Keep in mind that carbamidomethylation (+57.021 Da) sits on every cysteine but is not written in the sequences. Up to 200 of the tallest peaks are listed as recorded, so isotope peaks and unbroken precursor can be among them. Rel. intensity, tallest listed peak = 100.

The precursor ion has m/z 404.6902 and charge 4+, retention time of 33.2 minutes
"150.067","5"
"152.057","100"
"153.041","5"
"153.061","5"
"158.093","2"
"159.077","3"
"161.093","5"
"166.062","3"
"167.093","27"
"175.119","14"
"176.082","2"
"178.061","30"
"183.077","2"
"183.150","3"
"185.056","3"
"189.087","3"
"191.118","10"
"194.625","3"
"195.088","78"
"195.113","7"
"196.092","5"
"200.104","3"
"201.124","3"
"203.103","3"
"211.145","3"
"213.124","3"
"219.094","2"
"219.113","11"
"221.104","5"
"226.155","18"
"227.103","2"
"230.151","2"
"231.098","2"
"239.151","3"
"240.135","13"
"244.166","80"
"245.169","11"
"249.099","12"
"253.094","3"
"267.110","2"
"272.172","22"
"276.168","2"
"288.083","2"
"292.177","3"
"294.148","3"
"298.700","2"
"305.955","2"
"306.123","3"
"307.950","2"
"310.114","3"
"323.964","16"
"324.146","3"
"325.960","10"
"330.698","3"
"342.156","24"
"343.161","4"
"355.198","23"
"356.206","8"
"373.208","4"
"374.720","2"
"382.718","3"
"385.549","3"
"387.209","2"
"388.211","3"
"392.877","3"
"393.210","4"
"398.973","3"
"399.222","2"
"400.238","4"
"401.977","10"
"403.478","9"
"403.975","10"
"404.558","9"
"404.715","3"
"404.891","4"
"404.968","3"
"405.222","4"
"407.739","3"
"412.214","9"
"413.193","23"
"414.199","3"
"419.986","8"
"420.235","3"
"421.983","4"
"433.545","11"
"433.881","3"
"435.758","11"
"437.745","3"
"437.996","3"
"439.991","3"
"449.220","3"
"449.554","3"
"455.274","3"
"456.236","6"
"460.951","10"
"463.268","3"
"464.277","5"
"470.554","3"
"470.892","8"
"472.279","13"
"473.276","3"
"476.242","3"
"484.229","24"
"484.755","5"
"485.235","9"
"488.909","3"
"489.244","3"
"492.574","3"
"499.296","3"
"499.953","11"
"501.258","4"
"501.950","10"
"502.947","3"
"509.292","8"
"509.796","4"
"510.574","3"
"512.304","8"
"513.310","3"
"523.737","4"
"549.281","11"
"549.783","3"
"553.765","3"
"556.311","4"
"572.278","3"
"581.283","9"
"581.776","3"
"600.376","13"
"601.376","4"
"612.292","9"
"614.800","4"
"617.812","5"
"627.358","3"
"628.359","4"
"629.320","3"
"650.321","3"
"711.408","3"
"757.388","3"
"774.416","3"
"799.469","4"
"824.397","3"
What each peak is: 294.15 y2; 330.70 y5²⁺; 388.21 y6²⁺; 437.75 y7²⁺; 581.28 y10²⁺; 433.55 y11³⁺; 189.09 b2; 230.15 y2-CH4SO; 298.70 y5-CH4SO²⁺; 549.28 y10-CH4SO²⁺; 572.28 y10-H2O²⁺; 219.09 b4-H2O²⁺; 161.09 a2; 433.88 y11³⁺+i; 549.78 y10-CH4SO²⁺+i
Candidate sequences:
  STEHGDDVDRPIM[Oxidation]K, strong, 90%
Mods: oxidation on M13
Explained intensity: 6%
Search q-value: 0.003
Source protein: Arginine--tRNA ligase (argS, Q5LQI6)
Residues: 310-323
Residues whose order the peaks leave open: S1-T2, G5-D7, R10-I12, M13-K14
Likely also present: GHFAAQKVEPK (3+, m/z 404.56): 195.09 b2; 244.17 y2; 342.16 b3; 373.21 y3; 413.19 b4; 472.28 y4; 484.23 b5; 600.38 y5; 612.29 b6; 799.47 y7

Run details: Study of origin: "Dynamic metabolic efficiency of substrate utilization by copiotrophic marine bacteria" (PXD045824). Species in the dataset: Alteromonas macleodii and Ruegeria pomeroyi DSS-3. Digestion: trypsin. Acquisition was done on Orbitrap Fusion.